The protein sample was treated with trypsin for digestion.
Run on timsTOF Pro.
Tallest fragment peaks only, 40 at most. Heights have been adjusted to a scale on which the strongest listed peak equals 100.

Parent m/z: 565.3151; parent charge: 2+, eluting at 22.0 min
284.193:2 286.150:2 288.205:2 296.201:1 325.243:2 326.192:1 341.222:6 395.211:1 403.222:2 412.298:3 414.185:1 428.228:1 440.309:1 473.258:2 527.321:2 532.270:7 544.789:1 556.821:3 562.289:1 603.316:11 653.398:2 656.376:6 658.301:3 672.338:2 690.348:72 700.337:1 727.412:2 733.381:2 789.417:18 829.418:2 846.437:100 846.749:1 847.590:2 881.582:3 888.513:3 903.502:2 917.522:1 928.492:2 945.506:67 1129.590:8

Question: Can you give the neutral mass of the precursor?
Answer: 1128.616 Da [(m/z − 1.00728) × 2].

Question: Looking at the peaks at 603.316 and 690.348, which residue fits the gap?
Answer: The gap is 87.032, which matches serine (S), residue mass 87.032.

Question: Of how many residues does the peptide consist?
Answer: Peptide length = 11 residues.

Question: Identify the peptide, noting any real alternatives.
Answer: {"AIVGVSAEDIR": "almost certain, 99%"}

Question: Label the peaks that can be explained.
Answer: y8 (846.437), y6 (690.348), y9 (945.506), y7 (789.417), y5 (603.316), y4 (532.270), b4 (341.222), y2 (288.205), b3 (284.193), y8-NH3 (829.418), b6 (527.321), y6-H2O (672.338), y9^2 (473.258), b8 (727.412), y9-NH3 (928.492), y7^2 (395.211)

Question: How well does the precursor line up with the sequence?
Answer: Error +1.6 ppm vs. calculated m/z 565.3142.

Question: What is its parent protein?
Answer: 60S ribosomal protein L24 (AM587_10009833, W2L3Z9), residues 83 to 93; the same sequence is also encoded elsewhere (other genes: 1).